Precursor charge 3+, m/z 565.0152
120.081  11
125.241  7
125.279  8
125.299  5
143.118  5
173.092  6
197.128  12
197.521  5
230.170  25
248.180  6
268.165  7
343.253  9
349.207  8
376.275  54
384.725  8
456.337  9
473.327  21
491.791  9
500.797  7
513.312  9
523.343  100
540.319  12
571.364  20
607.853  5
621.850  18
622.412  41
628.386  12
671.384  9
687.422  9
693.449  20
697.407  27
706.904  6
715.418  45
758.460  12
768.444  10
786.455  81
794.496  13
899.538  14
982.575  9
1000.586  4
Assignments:
523.343,y2
786.455,b6
376.275,y1
715.418,b5
622.412,y3
697.407,b5-H2O
230.170,tag ion
571.364,b3
693.449,y4
899.538,b7
794.496,y5
628.386,b4
758.460,a6
120.081,imm. F
768.444,b6-H2O
687.422,a5
982.575,b8-H2O
456.337,b2
343.253,b1
173.092,int TA
1000.586,b8
Match: [+229.1629]-LLDGSALTAVFK[+229.1629] 99%
Modified residues: a TMT 6/10/11-plex tag on the N-terminus and a TMT 6/10/11-plex tag on K12 | Chemical formula: C73[13C]8H135N15[15N]2O21 | Calculated mass: 1692.0228 Da | Mass error: +0.6 ppm | Intensity explained: 76% | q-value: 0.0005 | Protein match: UBX domain protein 1 (ubxn1, A0A8C4ZE88) | Position in protein: 237-248 | Species: Gadus morhua | Precursor neutral mass: 1692.024 Da

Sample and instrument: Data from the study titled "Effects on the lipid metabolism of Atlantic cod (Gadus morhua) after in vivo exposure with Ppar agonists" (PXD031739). Taxonomy: Gadus morhua. Juvenile male Atlantic cod were injected with the Ppar agonists WY-14,643 or GW501516 at low and high dose, or with solvent control. Liver proteomics with TMT 10-plex labelling was used to study effects on lipid metabolism. Recorded for this sample: material: liver. For digestion, trypsin was used. Acquired on Q Exactive with HCD.